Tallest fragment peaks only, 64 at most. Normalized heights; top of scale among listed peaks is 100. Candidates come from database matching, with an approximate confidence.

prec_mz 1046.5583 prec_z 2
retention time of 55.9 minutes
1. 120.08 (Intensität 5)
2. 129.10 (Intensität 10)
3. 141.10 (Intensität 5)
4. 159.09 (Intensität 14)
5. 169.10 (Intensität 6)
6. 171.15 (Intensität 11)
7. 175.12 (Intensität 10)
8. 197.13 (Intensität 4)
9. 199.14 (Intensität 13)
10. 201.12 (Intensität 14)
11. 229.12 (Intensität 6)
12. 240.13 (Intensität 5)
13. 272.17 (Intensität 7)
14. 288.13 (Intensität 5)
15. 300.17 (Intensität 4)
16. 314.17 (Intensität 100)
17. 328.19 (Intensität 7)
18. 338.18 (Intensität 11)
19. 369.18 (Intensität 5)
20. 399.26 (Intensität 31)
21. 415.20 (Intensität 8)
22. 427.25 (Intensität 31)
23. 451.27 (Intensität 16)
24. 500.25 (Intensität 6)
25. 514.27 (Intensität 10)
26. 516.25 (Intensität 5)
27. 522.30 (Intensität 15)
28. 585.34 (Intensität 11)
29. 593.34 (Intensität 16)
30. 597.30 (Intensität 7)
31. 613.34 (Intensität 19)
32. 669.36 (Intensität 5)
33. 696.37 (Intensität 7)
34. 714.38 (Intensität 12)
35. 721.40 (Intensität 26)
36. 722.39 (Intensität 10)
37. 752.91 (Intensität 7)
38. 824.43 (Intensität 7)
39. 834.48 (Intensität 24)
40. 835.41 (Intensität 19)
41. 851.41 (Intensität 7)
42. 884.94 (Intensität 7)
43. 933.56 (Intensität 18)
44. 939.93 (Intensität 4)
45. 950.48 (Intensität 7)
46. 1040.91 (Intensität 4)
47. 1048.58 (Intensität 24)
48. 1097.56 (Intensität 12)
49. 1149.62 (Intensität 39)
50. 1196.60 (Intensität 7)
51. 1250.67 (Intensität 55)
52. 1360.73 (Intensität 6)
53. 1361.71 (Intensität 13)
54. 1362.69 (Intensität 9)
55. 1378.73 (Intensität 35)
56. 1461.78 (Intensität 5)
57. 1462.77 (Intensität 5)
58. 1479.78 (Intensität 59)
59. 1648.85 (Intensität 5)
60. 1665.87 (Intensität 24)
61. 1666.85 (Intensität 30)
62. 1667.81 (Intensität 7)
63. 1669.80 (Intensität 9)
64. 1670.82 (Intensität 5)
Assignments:
175.12  y1
338.18  y2
451.27  y3
522.30  y4
593.34  y5
721.40  y6
834.48  y7
933.56  y8
1048.58  y9
1149.62  y10
1250.67  y11
1378.73  y12
1479.78  y13
1665.87  y14
199.14  b2
314.17  b3
427.25  b4
613.34  b5
714.38  b6
1360.73  y12-H2O
1361.71  y12-NH3
1461.78  y13-H2O
696.37  b6-H2O
824.43  b7-H2O
171.15  a2
399.26  a4
585.34  a5
201.12  int. DI-CO
229.12  int. DI
272.17  int. IW-CO
288.13  int. WT
300.17  int. IW
328.19  int. VDI
415.20  int. DIW
514.27  int. VDIW
516.25  int. DIWT
159.09  imm(W)
Call: VVDIWTQTTDVIQAALYR (confidence 99%)
Calculated monoisotopic mass: 2091.1001 Da | Precursor mass error: +1.0 ppm | Intensity explained: 77% | Species: Akkermansia muciniphila | Precursor neutral mass: 2091.102 Da

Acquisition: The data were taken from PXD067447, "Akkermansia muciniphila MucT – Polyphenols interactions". Biological source: Akkermansia muciniphila ATCC BAA-835. Experimental condition: strain: MucT (ATCC BAA-835); material: cells; medium: basal medium; treatment: vehicle control; time: 12 h. Digested with trypsin. Mass spectrometer Orbitrap Exploris 480, fragmentation HCD.